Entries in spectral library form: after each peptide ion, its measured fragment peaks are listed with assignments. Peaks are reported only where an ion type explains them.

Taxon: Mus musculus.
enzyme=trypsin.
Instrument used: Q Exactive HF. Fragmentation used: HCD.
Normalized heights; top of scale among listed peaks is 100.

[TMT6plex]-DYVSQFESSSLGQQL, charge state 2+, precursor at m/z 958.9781
101.07: 18 "Imm-Q"
120.08: 29 "Imm-F"
186.09: 31 "int GQ"
230.17: 10 "cleaved tag"
242.15: 66 "y2-H2O"
243.13: 48 "y2-NH3"
260.16: 38 "y2"
277.12: 14 "int FE"
314.15: 18 "int GQQ"
345.20: 21 "b1"
370.21: 14 "y3-H2O"
371.19: 10 "y3-NH3"
428.21: 12 "y4-NH3"
508.26: 37 "b2"
579.33: 13 "a3"
607.33: 79 "b3"
694.36: 33 "b4"
794.43: 13 "a5"
804.41: 19 "b5-H2O"
822.42: 100 "b5"
969.49: 47 "b6"
1098.53: 56 "b7"
1185.57: 24 "b8"
1254.59: 14 "b9-H2O"
1272.59: 15 "b9"
1341.62: 32 "b10-H2O"
1342.62: 32 "b10-H2O 13C"
1359.63: 17 "b10"
1360.63: 19 "b10 13C"
1454.70: 10 "b11-H2O"
1455.70: 14 "b11-H2O 13C"
Conf.: 99%